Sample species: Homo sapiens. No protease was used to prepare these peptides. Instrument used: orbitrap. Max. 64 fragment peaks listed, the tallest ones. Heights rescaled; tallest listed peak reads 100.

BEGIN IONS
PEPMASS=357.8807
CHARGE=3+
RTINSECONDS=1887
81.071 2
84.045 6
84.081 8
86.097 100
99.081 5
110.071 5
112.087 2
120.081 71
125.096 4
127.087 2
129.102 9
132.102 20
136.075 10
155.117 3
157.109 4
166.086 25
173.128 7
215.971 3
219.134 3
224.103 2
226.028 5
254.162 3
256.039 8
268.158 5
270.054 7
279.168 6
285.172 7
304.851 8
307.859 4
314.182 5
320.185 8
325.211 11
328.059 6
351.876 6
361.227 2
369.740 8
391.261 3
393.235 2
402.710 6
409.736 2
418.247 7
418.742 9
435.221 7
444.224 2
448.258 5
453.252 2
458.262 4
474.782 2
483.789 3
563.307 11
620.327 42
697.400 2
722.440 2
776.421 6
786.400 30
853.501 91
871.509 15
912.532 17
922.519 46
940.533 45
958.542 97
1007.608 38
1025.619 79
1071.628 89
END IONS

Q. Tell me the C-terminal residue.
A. L/I, leucine or isoleucine.

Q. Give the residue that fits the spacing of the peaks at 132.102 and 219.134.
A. Delta = 87.032; match: serine (S) (residue mass 87.032).

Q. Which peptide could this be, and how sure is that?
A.
- RPRLSKDSI (high)

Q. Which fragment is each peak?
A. {"86.097": "imm L/I", "853.501": "b_7+", "1071.628": "precursor+", "922.519": "b_8-H2O+", "940.533": "b_8+", "132.102": "y_1+", "912.532": "a_8+", "418.742": "b_7-NH3++", "369.740": "b_6++", "84.081": "imm K-NH3", "418.247": "b_7-H2O++", "351.876": "precursor-H2O+++", "458.262": "y_8++", "254.162": "b_2+", "219.134": "y_2+", "361.227": "b_6-NH3++", "393.235": "b_3-NH3+", "697.400": "PRLSKD internal", "409.736": "y_7++", "112.087": "imm R-NH3"}